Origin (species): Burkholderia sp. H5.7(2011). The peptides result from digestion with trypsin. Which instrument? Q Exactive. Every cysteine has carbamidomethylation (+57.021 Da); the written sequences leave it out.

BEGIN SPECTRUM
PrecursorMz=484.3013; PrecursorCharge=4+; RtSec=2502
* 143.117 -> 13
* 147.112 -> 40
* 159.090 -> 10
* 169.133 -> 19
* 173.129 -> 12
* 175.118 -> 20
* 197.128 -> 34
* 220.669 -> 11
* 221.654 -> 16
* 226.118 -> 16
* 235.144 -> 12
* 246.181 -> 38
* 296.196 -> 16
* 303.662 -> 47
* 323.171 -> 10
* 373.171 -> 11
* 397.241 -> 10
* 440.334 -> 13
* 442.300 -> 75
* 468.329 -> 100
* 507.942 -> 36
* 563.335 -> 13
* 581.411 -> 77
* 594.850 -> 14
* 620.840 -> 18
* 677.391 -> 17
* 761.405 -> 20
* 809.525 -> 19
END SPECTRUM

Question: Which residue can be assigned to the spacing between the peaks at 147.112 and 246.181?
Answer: The separation is 99.069, consistent with valine (V) at residue mass 99.068.

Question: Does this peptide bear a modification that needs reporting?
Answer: No, none.

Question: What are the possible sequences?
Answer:
#1 VRLVILDKESPNKPVVK | 99%

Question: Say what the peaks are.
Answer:
147.112  y1
246.181  y2
173.129  y3²⁺
442.300  y4
221.654  y4²⁺
563.335  y10²⁺
620.840  y11²⁺
677.391  y12²⁺
468.329  b4
581.411  b5
809.525  b7
440.334  a4
169.133  int(PV-CO)
197.128  int(PV)
296.196  int(PVV)
373.171  int(DKE)

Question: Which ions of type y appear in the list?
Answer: y1, y2, y3, y4, y10, y11 and y12.

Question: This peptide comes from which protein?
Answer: DNA-directed RNA polymerase subunit beta (rpoB, A0A2S8I1E8, Burkholderia cepacia), residues 104 to 120; number of other genes with the same peptide: 1.

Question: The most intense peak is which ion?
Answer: m/z 468.329 is b4: the first 4 residues (VRLV), charge 1+.

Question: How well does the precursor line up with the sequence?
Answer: Computed m/z 484.3004, giving +1.9 ppm error.